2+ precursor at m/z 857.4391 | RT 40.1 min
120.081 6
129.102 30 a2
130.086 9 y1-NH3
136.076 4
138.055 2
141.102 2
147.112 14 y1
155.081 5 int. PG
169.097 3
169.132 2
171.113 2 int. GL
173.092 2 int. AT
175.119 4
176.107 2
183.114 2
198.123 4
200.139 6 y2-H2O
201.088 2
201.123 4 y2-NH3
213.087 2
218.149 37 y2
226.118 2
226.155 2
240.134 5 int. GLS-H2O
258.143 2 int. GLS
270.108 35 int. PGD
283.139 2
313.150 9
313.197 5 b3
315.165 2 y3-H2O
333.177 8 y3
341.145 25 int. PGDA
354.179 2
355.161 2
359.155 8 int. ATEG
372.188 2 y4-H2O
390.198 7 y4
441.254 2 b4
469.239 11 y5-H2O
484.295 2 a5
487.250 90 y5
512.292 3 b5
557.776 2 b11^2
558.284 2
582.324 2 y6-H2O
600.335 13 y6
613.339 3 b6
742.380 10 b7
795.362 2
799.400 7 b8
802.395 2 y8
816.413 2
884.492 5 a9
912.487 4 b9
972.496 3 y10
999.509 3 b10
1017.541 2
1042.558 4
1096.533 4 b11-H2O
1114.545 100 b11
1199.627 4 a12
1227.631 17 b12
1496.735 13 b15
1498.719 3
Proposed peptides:
1) VGRQATEGLSDIPGDAK 0.99
Modifications: none; Precursor mass error: -3.3 ppm; Order not fixed by the main ion series: V1-R3

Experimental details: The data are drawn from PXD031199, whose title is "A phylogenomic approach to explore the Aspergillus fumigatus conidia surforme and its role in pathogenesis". Peptides were generated by digestion with trypsin. Instrument for these spectra: Q Exactive HF.